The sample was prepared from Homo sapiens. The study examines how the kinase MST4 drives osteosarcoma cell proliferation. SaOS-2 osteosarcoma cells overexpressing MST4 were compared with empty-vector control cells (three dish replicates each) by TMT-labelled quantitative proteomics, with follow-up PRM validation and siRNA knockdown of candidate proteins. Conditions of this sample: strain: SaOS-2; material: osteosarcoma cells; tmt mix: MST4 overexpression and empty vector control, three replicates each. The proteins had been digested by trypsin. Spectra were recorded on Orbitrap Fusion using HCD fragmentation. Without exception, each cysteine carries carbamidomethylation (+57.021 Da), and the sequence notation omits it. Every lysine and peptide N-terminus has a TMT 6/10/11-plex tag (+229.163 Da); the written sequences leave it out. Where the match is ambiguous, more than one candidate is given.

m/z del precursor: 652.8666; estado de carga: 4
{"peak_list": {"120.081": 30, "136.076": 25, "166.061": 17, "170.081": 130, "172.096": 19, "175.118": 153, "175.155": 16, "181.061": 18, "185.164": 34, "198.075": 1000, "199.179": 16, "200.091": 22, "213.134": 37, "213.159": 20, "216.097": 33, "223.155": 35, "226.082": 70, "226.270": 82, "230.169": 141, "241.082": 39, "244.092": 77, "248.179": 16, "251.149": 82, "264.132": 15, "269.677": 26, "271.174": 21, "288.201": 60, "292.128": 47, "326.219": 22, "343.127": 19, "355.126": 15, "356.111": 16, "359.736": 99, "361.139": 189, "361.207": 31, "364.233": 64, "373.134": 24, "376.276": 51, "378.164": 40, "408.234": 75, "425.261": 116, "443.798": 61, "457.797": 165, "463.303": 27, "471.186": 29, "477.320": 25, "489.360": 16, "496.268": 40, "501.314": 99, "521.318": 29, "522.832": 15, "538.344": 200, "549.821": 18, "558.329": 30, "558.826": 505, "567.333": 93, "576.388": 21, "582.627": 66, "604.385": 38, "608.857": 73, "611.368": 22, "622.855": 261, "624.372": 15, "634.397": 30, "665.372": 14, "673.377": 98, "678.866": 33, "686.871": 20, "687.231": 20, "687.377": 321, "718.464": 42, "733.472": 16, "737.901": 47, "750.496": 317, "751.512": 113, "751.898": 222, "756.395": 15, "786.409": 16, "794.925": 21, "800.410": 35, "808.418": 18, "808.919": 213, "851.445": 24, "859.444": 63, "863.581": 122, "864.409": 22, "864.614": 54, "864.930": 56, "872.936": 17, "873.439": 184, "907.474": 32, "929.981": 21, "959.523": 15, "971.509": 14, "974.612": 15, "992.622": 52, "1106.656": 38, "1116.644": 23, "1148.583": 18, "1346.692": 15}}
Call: MKPVSDQEENELVILHLR (0.99)
Molecular formula: C109[13C]8H196N28[15N]2O34S
Backbone bonds with an ion: 16 of 17
Ions assigned: y1 at 175.12, int(LV-CO) at 185.16, y3^2 at 213.13, int(LV) at 213.16, int(DQ-CO) at 216.10, int(LH-CO) at 223.16, intact tag at 230.17, int(DQ) at 244.09, int(LH) at 251.15, y4^2 at 269.68, y2-NH3 at 271.17, y2 at 288.20, y5^2 at 326.22, int(DQE-H2O) at 355.13, b2^2 at 359.74, b1 at 361.21, int(ILH) at 364.23, int(DQE) at 373.13, y3-NH3 at 408.23, y3 at 425.26, b4^2 at 457.80, int(VILH) at 463.30, int(ILHL) at 477.32, b5^2 at 501.31, y4-NH3 at 521.32, y4 at 538.34, b6-H2O^2 at 549.82, b6^2 at 558.83, b7^2 at 622.86, y5-NH3 at 634.40, b8-NH3^2 at 678.87, b8^2 at 687.38, b2 at 718.46, y6-NH3 at 733.47, y12-H2O^2 at 737.90, y6 at 750.50, b9^2 at 751.90, b10-NH3^2 at 800.41, b10^2 at 808.92, y7 at 863.58, b11-NH3^2 at 864.93, b11^2 at 873.44, b12^2 at 929.98, y8-H2O at 974.61, y8 at 992.62, y9 at 1106.66, b6 at 1116.64